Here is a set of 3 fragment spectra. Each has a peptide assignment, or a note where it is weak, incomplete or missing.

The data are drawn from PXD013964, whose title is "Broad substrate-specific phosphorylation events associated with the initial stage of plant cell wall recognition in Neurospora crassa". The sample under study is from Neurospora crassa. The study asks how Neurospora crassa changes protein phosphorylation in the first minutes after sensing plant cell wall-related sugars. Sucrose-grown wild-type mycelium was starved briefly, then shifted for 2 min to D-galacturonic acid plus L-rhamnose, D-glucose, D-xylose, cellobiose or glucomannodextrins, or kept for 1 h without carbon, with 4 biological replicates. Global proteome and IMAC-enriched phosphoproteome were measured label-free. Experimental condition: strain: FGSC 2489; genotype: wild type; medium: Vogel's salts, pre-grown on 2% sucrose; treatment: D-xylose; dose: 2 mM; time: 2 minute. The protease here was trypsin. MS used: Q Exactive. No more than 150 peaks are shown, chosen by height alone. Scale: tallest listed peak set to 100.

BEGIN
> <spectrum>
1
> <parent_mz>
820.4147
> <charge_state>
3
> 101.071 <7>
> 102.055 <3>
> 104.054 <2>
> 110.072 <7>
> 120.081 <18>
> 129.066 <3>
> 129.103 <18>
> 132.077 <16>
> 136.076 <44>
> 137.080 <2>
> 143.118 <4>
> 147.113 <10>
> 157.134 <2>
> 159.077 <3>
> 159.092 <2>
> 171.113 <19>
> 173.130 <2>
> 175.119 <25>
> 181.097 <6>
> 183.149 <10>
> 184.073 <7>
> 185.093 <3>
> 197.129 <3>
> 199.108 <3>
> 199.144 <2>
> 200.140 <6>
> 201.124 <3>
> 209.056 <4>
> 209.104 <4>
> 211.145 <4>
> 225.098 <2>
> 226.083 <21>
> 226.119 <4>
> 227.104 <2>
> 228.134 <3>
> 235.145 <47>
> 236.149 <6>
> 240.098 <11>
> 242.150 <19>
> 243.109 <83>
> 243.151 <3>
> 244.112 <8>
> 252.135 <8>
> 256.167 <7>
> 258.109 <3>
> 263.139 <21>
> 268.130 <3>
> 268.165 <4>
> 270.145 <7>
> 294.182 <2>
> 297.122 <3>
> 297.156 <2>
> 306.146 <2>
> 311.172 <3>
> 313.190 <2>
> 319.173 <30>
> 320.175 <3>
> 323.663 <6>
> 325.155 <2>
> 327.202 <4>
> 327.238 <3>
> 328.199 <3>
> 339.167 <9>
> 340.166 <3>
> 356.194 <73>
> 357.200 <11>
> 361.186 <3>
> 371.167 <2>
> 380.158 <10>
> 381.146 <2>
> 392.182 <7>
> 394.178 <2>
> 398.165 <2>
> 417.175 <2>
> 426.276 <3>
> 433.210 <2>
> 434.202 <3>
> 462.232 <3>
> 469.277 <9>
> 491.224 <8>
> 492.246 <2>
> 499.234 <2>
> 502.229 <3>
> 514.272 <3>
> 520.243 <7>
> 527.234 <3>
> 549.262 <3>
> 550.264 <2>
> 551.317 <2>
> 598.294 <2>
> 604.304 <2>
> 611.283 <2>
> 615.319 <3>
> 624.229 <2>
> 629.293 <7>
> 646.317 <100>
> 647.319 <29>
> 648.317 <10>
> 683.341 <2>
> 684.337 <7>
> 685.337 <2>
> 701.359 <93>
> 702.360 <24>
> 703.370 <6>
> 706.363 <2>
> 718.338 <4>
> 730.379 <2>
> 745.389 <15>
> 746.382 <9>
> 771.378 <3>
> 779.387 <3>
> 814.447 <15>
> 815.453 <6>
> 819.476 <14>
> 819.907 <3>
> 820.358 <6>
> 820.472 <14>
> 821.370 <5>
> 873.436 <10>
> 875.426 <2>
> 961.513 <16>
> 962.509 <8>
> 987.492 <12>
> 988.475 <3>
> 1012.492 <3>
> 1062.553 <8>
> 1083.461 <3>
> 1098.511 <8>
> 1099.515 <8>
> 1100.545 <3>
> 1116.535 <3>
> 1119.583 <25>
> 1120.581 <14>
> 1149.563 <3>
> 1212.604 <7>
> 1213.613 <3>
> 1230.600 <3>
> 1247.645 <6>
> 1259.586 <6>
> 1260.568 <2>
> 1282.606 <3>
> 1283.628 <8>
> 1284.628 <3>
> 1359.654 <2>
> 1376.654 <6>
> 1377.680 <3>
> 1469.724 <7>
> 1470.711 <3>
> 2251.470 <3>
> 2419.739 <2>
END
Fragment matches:
175.12 → y1 +R
361.19 → y3 +GE
181.10 → y3²⁺
462.23 → y4 +T
549.26 → y5 +S
646.32 → y6 +P
323.66 → y6²⁺
745.39 → y7 +V
873.44 → y8 +Q
987.49 → y9 +N
1259.59 → y12 +GSQ
1469.72 → y14 +PL
701.36 → y20³⁺
243.11 → b2 +NQ
356.19 → b3 +I
469.28 → b4 +I
629.29 → y6-NH3
1098.51 → y10-NH3
225.10 → b2-H2O
226.08 → b2-NH3
339.17 → b3-NH3
328.20 → a3
143.12 → int. LG-CO
159.08 → int. TG
171.11 → int. LG
183.15 → int. IP-CO
185.09 → int. SP
197.13 → int. VP
199.11 → int. PT
200.14 → int. QV-CO
211.15 → int. IP
228.13 → int. QV
242.15 → int. QI
252.14 → int. PTA-H2O
268.17 → int. PLG
270.15 → int. PTA
371.17 → int. QNQ
433.21 → int. PTAY
520.24 → int. PTAYS
101.07 → imm Q
102.06 → imm E
136.08 → imm Y
137.08 → imm Y iso1
243.15 → int. QI iso1
244.11 → b2 iso1
357.20 → b3 iso1
550.26 → y5 iso1
647.32 → y6 iso1
648.32 → y6 iso2
1099.52 → y10-NH3 iso1
Suggested sequence: NQIIPTAYSPLGSQNQVPSTGER at M+2
ID confidence: medium
Other contenders: NQIIPTAYSPLGSQN[Deamidated]QVPSTGER at M+1 [very low]; NQIIPTAYSPLGSQ[Deamidated]NQVPSTGER at M+1 [very low]
The extra dalton could be deamidation or an isotope peak.

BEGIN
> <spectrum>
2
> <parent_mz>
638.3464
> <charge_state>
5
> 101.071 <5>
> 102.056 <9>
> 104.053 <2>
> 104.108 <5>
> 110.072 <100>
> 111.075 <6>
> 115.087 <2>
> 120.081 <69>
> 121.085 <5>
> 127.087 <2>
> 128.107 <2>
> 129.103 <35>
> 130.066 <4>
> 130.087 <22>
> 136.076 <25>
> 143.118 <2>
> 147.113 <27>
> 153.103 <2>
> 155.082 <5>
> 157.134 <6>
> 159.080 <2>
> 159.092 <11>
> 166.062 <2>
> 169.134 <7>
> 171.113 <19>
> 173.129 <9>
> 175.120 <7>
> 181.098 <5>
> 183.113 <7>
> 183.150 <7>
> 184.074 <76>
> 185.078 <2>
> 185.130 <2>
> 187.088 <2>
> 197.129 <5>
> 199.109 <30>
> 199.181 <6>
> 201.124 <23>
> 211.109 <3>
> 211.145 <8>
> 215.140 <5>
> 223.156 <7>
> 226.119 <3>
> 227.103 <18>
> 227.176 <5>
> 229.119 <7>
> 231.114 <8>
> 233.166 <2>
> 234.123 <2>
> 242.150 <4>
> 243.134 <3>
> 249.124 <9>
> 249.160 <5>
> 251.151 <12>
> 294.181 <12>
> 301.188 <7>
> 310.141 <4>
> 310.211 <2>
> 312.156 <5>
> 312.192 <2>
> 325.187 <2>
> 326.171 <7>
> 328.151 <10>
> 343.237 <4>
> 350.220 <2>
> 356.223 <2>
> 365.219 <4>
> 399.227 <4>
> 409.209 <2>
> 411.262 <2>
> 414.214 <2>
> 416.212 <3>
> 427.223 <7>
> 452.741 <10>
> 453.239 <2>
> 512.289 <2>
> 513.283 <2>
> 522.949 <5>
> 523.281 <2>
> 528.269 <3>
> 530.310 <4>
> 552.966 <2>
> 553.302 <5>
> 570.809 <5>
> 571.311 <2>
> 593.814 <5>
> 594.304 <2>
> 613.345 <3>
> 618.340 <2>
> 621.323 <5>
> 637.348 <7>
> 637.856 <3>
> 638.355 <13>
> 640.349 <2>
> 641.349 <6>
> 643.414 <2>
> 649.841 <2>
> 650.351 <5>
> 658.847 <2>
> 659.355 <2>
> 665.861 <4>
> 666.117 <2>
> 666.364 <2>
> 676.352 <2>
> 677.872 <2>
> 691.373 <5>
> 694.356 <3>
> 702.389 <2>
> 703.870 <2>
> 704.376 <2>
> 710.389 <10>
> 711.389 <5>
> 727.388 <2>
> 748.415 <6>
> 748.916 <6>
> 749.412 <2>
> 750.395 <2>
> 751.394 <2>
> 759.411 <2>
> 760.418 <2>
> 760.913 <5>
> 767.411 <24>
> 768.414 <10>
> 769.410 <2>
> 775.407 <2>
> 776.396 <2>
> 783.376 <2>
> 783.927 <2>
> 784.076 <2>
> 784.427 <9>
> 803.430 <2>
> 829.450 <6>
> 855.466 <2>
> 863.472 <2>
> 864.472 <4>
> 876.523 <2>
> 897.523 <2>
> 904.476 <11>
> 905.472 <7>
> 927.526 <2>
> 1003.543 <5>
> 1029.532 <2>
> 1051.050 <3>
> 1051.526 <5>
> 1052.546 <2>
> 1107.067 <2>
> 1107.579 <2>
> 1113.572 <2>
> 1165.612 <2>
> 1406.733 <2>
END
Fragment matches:
147.11 → y1 +K
294.18 → y2 +F
365.22 → y3 +A
183.11 → y3²⁺
512.29 → y4 +F
613.35 → y5 +T
710.39 → y6 +P
767.41 → y7 +G
904.48 → y8 +H
452.74 → y8²⁺
1051.53 → y9 +F
1406.73 → y12 +LEL
703.87 → y12²⁺
760.42 → y13²⁺ +L
552.97 → y14³⁺ +H
784.08 → y20³⁺
199.11 → b2 +TP
328.15 → b3 +E
427.22 → b4 +V
528.27 → b5 +T
665.86 → b12²⁺
129.10 → y1-H2O
130.09 → y1-NH3
750.40 → y7-NH3
181.10 → b2-H2O
310.14 → b3-H2O
409.21 → b4-H2O
1003.54 → b18-NH3²⁺
171.11 → a2
399.23 → a4
127.09 → int. GP-CO
155.08 → int. GP
173.13 → int. VT-CO
183.15 → int. PL-CO
199.18 → int. LL-CO
201.12 → int. VT
211.11 → int. EV-H2O
211.15 → int. PL
215.14 → int. LE-CO
223.16 → int. HL-CO
227.10 → int. PE
227.18 → int. LL
229.12 → int. EV
231.11 → int. TF-H2O
242.15 → int. LQ
243.13 → int. LE
249.12 → int. TF
251.15 → int. HL
310.21 → int. PLV
312.19 → int. TPL
326.17 → int. PEV
350.22 → int. LVH
411.26 → int. VTPL
101.07 → imm Q
102.06 → imm E
110.07 → imm H
120.08 → imm F
111.08 → imm H iso1
121.09 → imm F iso1
453.24 → y8²⁺ iso1
553.30 → y14³⁺ iso1
666.36 → b12²⁺ iso1
704.38 → y12²⁺ iso1
711.39 → y6 iso1
751.39 → y7-NH3 iso1
760.91 → y13²⁺ iso1
768.41 → y7 iso1
905.47 → y8 iso1
Suggested sequence: TPEVTPLVHLQDSIHLLELFHGPTFAFK at M+1
ID confidence: fairly high
Other contenders: none found
Bonds covered: 18 of 27

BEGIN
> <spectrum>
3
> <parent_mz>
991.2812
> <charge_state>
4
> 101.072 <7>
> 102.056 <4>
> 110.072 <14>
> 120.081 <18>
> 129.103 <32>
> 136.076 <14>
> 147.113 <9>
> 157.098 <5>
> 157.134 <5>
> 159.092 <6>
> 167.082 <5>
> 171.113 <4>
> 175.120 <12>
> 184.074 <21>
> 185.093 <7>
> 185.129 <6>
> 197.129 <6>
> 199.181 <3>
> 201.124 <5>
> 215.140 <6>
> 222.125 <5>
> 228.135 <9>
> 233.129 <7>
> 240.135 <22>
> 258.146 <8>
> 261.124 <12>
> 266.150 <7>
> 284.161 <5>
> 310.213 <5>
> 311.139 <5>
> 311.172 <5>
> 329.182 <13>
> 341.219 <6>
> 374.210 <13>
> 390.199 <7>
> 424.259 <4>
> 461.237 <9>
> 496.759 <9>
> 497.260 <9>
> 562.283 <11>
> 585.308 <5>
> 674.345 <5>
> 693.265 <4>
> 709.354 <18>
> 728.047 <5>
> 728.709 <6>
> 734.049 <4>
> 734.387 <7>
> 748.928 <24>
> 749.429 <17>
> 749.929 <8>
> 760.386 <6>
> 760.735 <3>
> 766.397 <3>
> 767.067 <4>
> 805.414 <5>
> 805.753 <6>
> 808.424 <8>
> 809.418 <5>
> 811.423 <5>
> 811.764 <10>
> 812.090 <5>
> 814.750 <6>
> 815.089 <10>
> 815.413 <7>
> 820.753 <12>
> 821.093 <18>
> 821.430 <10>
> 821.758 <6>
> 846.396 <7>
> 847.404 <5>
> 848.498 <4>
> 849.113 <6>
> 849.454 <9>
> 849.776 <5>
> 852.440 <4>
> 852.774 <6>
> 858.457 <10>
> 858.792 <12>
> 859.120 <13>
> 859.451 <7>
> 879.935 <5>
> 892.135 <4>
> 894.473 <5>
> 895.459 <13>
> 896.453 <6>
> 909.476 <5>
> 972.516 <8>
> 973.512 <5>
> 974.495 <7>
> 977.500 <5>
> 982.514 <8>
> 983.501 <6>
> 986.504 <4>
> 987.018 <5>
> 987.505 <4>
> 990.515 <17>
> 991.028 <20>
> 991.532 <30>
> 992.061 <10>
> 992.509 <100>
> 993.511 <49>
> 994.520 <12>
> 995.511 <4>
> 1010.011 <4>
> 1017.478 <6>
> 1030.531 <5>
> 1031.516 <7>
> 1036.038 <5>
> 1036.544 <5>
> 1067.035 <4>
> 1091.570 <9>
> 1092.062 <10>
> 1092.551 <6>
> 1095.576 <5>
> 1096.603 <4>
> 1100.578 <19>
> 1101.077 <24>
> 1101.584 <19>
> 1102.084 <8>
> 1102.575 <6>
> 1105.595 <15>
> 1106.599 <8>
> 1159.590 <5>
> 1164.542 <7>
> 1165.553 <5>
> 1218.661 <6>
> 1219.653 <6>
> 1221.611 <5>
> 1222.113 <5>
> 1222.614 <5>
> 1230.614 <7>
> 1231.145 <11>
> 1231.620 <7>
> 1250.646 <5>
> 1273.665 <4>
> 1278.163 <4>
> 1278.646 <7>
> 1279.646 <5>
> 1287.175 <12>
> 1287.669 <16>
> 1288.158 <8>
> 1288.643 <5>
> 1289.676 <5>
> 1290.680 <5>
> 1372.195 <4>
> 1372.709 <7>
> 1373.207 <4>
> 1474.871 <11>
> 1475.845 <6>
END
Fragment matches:
147.11 → y1 +K
390.20 → y4 +AGD
461.24 → y5 +A
562.28 → y6 +T
709.35 → y7 +F
808.42 → y8 +V
895.46 → y9 +S
496.76 → y10²⁺ +P
1105.60 → y11 +L
1218.66 → y12 +L
258.15 → b2 +EK
329.18 → b3 +A
986.50 → b19²⁺
1036.04 → b20²⁺ +V
1100.58 → b21²⁺ +E
734.05 → b21³⁺
766.40 → b22³⁺ +P
1230.61 → b23²⁺ +Y
820.75 → b23³⁺
1287.18 → b24²⁺ +L
858.46 → b24³⁺
129.10 → y1-H2O
974.50 → y10-H2O
240.14 → b2-H2O
311.17 → b3-H2O
424.26 → b4-H2O
909.48 → b18-NH3²⁺
977.50 → b19-H2O²⁺
1091.57 → b21-H2O²⁺
1221.61 → b23-H2O²⁺
1278.16 → b24-H2O²⁺
1278.65 → b24-NH3²⁺
102.06 → a1
266.15 → int. PSV-H2O
284.16 → int. PSV
374.21 → int. PYL
101.07 → imm Q
110.07 → imm H
120.08 → imm F
136.08 → imm Y
497.26 → y10²⁺ iso1
734.39 → b21³⁺ iso1
821.09 → b23³⁺ iso1
821.43 → b23³⁺ iso2
821.76 → b23³⁺ iso3
858.79 → b24³⁺ iso1
859.12 → b24³⁺ iso2
859.45 → b24³⁺ iso3
1036.54 → b20²⁺ iso1
1092.06 → b21-H2O²⁺ iso1
1101.08 → b21²⁺ iso1
1101.58 → b21²⁺ iso2
1102.08 → b21²⁺ iso3
1106.60 → y11 iso1
1222.11 → b23-H2O²⁺ iso1
1222.61 → b23-H2O²⁺ iso2
1287.67 → b24²⁺ iso1
Suggested sequence: EKALSAIQAIAQHSEVSAHVEPYLVALLPSVFTAAGDK at M+1
ID confidence: fairly high
Other contenders: none found
Bonds covered: 18 of 37